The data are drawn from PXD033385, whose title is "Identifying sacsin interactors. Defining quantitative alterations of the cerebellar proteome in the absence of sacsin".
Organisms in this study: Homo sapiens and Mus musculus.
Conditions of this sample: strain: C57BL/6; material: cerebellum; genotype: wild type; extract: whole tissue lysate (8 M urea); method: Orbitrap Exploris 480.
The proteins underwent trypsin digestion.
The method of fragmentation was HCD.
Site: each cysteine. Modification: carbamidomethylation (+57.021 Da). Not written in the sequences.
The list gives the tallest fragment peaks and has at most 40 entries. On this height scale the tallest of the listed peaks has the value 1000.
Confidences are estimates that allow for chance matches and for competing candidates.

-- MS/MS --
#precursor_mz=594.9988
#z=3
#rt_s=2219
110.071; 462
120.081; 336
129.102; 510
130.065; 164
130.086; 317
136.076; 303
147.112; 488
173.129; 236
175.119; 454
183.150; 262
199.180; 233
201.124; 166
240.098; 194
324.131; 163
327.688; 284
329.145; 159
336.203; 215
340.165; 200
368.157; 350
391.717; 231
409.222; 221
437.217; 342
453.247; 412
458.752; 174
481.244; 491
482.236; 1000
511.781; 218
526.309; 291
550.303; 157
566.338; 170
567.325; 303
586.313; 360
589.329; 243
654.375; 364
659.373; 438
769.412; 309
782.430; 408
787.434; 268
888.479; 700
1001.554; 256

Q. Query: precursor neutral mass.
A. 1781.975 Da, the result of (m/z minus 1.00728) times 3.

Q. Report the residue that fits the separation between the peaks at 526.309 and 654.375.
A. They sit 128.066 apart, and that matches glutamine (Q) (residue mass 128.059).

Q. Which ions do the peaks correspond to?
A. 129.102: y1-H2O; 130.086: y1-NH3; 147.112: y1; 327.688: b5++; 329.145: int AQE; 391.717: b6++; 526.309: b4; 589.329: precursor-NH3+++; 654.375: b5; 659.373: y6; 769.412: y7-H2O; 782.430: b6; 787.434: y7; 888.479: y8; 1001.554: y9

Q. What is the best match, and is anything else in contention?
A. QRLQQQLTQAQEALK
Reliability: 99%

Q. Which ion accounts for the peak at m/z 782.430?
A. The peak at m/z 782.430 is assigned to b6, which represents the first 6 residues (QRLQQQ), charge 1+.

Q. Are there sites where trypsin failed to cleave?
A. Count: 1. Location: after R2.